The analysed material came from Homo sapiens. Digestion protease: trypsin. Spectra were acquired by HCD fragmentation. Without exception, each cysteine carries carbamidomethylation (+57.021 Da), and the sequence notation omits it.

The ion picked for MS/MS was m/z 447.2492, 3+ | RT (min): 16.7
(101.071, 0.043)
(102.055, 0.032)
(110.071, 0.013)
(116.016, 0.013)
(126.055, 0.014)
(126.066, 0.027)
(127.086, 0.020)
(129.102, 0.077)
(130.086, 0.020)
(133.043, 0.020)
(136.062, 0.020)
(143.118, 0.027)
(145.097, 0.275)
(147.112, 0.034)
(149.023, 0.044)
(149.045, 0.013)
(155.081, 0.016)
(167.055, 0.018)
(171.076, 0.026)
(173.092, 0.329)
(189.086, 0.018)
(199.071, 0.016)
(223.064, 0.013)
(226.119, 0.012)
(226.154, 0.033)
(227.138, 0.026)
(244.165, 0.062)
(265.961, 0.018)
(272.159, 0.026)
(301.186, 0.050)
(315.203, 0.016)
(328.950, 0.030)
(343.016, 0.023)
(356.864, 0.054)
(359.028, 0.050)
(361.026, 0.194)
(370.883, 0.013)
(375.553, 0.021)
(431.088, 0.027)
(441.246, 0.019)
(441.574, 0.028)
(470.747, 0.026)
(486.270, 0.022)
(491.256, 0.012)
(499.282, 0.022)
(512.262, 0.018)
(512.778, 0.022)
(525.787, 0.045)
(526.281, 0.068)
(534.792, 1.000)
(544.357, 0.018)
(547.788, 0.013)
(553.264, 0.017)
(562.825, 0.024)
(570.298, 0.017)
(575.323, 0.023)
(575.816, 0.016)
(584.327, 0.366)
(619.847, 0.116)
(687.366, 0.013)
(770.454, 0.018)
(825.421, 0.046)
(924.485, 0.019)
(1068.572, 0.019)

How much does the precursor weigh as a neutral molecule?
The neutral mass is 1338.726 Da, from (m/z − 1.00728) × 3.

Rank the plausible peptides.
TAVPQRTSPTGPK
Confidence in the match: 99%

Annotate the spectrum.
147.112 is y1 | 244.165 is y2 | 301.186 is y3 | 499.282 is y5 | 687.366 is y7 | 486.270 is y9++ | 1068.572 is y10 | 534.792 is y10++ | 356.864 is y10+++ | 584.327 is y11++ | 619.847 is y12++ | 173.092 is b2 | 272.159 is b3 | 129.102 is y1-H2O | 130.086 is y1-NH3 | 226.154 is y2-H2O | 227.138 is y2-NH3 | 525.787 is y10-H2O++ | 526.281 is y10-NH3++ | 575.323 is y11-H2O++ | 575.816 is y11-NH3++ | 155.081 is b2-H2O | 145.097 is a2 | 441.246 is precursor-H2O+++ | 441.574 is precursor-NH3+++ | 171.076 is internal-TS-H2O | 189.086 is internal-TS | 226.119 is internal-PQ | 570.298 is internal-PQRTS | 101.071 is imm(Q)